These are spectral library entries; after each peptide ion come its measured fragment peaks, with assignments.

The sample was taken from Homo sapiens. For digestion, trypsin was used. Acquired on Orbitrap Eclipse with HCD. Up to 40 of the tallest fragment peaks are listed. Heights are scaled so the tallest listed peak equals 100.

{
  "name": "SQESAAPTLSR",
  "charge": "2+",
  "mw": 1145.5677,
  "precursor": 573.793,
  "peak_list": {"131.081": [5.7, "int. SA-CO"], "132.076": 9.6, "136.075": 14.3, "147.076": 18.2, "159.076": [20.1, "int. SA"], "175.118": [13.2, "y1"], "181.060": 20.5, "181.547": 5.5, "189.087": 11.2, "198.087": [5.9, "b2-H2O"], "199.070": [13.1, "b2-NH3"], "210.024": 8.4, "216.098": [74.4, "b2"], "226.082": 14.7, "228.098": 6.0, "230.112": [9.3, "int. SAA"], "241.084": 5.8, "243.109": 29.9, "245.124": [10.2, "y2-NH3"], "248.124": 17.3, "255.145": 5.8, "263.136": 5.4, "283.144": 17.8, "311.140": 11.6, "312.147": 8.2, "328.117": [7.3, "b3-NH3"], "330.144": 7.9, "345.143": [12.7, "b3"], "358.177": 6.4, "413.695": 6.0, "414.179": 8.4, "485.202": [6.2, "b5-H2O"], "537.233": 5.4, "556.287": 12.2, "644.372": [41.5, "y6"], "715.412": [33.2, "y7"], "802.445": [68.2, "y8"], "913.470": [10.9, "y9-H2O"], "931.486": [100.0, "y9"], "933.479": 7.5}
}
Posterior probability: 99%

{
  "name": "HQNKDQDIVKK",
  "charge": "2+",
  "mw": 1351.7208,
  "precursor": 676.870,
  "peak_list": {"129.101": [100.0, "y1-H2O"], "130.086": [15.5, "y1-NH3"], "147.112": [23.3, "y1"], "155.092": 30.9, "175.119": 23.3, "181.540": 12.0, "201.126": 8.4, "228.172": [11.2, "int. VK"], "232.140": 9.4, "248.113": [10.1, "b2-H2O"], "249.098": [25.8, "b2-NH3"], "266.125": [44.4, "b2"], "275.209": [45.8, "y2"], "345.140": 9.8, "347.105": 19.1, "359.120": [11.5, "int. DQD"], "362.160": [11.9, "b3-H2O"], "374.276": [10.3, "y3"], "416.180": 10.7, "433.695": [15.1, "b7 2+"], "476.240": 16.0, "483.228": 9.0, "487.359": [13.3, "y4"], "540.263": 9.0, "599.839": 13.2, "603.820": [14.5, "b10 2+"], "605.268": [10.8, "b5-H2O"], "613.330": 10.3, "614.324": 11.6, "623.292": [9.5, "b5"], "659.345": 24.2, "660.318": 19.5, "667.849": [11.3, "precursor-H2O 2+"], "668.354": [11.9, "precursor-NH3 2+"], "730.452": [9.7, "y6"], "866.382": [27.6, "b7"], "979.468": [19.9, "b8"], "1078.532": [34.1, "b9"], "1079.554": 19.6, "1087.625": [26.1, "y9"]}
}
Posterior probability: 99%

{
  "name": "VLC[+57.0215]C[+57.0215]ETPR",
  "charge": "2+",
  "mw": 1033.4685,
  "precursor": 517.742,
  "peak_list": {"131.117": 2.6, "133.043": [13.1, "imm(C(cam))"], "175.119": [3.8, "y1"], "178.064": 4.5, "185.165": [45.5, "a2"], "213.160": [14.8, "b2"], "246.128": [1.5, "int. LC[+57.0215]-CO"], "255.146": [6.1, "y2-NH3"], "257.096": 1.3, "272.172": [13.5, "y2"], "274.122": [4.1, "int. LC[+57.0215]"], "304.041": 1.5, "321.069": [4.8, "int. C[+57.0215]C[+57.0215]"], "329.194": 2.4, "356.190": [1.7, "y3-NH3"], "359.103": 1.9, "373.213": 12.7, "391.129": [1.7, "int. C[+57.0215]ET"], "402.663": [4.7, "y6-H2O 2+"], "411.666": [31.1, "y6 2+"], "450.111": [3.7, "int. C[+57.0215]C[+57.0215]E"], "468.210": [10.5, "y7 2+"], "484.253": [3.2, "y4-H2O"], "502.264": [14.7, "y4"], "521.266": 1.7, "551.161": [2.9, "int. C[+57.0215]C[+57.0215]ET"], "618.272": 1.7, "634.352": 1.7, "644.283": [1.2, "y5-H2O"], "645.269": [1.6, "y5-NH3"], "662.294": [42.5, "y5"], "731.315": 2.3, "733.406": 1.8, "778.297": 3.7, "804.319": [2.0, "y6-H2O"], "805.302": [3.9, "y6-NH3"], "808.375": 1.3, "822.324": [100.0, "y6"], "935.406": [15.1, "y7"], "937.383": 1.2}
}
Posterior probability: 99%